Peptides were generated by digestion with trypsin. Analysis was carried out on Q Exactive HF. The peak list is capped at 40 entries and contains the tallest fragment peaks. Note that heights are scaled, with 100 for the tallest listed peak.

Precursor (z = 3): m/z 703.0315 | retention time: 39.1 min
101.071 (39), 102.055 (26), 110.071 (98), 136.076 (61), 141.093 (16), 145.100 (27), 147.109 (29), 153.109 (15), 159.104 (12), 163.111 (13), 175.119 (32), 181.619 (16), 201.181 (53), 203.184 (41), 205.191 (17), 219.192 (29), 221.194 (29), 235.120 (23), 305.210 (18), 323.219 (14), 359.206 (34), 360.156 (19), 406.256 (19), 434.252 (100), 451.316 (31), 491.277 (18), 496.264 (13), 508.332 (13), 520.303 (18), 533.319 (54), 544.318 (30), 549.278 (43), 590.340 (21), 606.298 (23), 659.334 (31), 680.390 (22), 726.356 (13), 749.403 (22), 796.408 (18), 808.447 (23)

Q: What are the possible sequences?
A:
- (itraq8)-TNTQPFDLQVYHPSR, probability 0.99

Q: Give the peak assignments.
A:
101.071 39 imm Q
102.055 26 unassigned
110.071 98 imm H
136.076 61 imm Y
141.093 16 unassigned
145.100 27 unassigned
147.109 29 unassigned
153.109 15 unassigned
159.104 12 unassigned
163.111 13 unassigned
175.119 32 y1
181.619 16 unassigned
201.181 53 unassigned
203.184 41 unassigned
205.191 17 unassigned
219.192 29 unassigned
221.194 29 unassigned
235.120 23 unassigned
305.210 18 tag ion
323.219 14 unassigned
359.206 34 y3
360.156 19 internal PFD
406.256 19 b1
434.252 100 unassigned
451.316 31 unassigned
491.277 18 unassigned
496.264 13 y4
508.332 13 unassigned
520.303 18 b2
533.319 54 unassigned
544.318 30 unassigned
549.278 43 y9-NH3++
590.340 21 unassigned
606.298 23 unassigned
659.334 31 y5
680.390 22 unassigned
726.356 13 unassigned
749.403 22 b4
796.408 18 unassigned
808.447 23 unassigned

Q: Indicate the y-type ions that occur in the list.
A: y1, y3, y4 and y5.